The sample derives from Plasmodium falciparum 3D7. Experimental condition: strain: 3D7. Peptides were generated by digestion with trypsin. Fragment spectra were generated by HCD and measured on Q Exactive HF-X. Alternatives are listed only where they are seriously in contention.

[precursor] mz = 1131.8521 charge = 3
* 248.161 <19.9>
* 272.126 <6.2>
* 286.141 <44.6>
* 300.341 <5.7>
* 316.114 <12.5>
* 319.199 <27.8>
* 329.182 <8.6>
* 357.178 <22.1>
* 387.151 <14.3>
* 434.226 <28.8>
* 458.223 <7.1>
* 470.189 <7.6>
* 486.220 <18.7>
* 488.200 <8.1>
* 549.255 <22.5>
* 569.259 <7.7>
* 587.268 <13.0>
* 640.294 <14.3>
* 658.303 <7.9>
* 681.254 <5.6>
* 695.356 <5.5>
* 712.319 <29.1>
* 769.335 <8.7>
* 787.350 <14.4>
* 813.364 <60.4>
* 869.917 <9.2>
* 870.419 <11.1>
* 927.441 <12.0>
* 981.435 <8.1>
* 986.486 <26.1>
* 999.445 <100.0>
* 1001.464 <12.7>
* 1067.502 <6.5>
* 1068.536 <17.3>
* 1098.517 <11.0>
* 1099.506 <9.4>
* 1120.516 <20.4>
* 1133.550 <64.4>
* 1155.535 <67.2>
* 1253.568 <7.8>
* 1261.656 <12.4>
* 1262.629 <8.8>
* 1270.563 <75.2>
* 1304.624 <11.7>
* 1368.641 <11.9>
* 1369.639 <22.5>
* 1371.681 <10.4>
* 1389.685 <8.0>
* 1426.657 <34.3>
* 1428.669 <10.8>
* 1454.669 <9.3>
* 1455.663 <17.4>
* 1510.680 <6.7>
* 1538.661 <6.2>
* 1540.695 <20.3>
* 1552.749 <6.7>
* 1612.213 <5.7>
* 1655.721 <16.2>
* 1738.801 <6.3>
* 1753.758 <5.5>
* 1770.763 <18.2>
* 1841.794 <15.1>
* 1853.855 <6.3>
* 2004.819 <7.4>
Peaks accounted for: {"248.161": "y2 +TK", "319.199": "y3 +A", "434.226": "y4 +D", "549.255": "y5 +D", "712.319": "y6 +Y", "813.364": "y7 +T", "999.445": "y8 +W", "1098.517": "y9 +V", "1155.535": "y10 +G", "1270.563": "y11 +D", "1369.639": "y12 +V", "1426.657": "y13 +G", "1540.695": "y14 +N", "1655.721": "y15 +D", "1770.763": "y16 +N(+0.98)", "1841.794": "y17 +A", "2004.819": "y18 +Y", "1368.641": "y24(2+)", "1454.669": "y26(2+) +TA", "1612.213": "y29(2+) +DAE", "286.141": "b3 +AVD", "357.178": "b4 +A", "486.220": "b5 +E", "587.268": "b6 +T", "658.303": "b7 +A", "787.350": "b8 +E", "458.223": "b9(2+) +K", "986.486": "b10 +A", "1133.550": "b11 +F", "1261.656": "b12 +K", "1389.685": "b13 +Q", "695.356": "b13(2+)", "1552.749": "b14 +Y", "869.917": "b16(2+) +AN(+0.98)", "1853.855": "b17 +D", "927.441": "b17(2+)", "981.435": "y8-H2O", "1510.680": "y27-NH3(2+)", "569.259": "b6-H2O", "640.294": "b7-H2O", "769.335": "b8-H2O", "1371.681": "b13-H2O", "329.182": "a4", "272.126": "int. GVD", "316.114": "int. DAE", "870.419": "b16(2+)+i"}
Best hit: AVDAETAEKAFKQYAN(+0.98)DNGVDGVWTYDDATK
Confidence: 0.98
Alternative assignments: -
PTMs: deamidation on N16 | Chemical formula: C148H217N37O55 | Intensity explained: 84% | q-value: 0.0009 | Source protein: Immunoglobulin G-binding protein G (spg, P06654) | Taxon: Streptococcus sp. | Residues the ladder does not order: A1-V2, T30-K31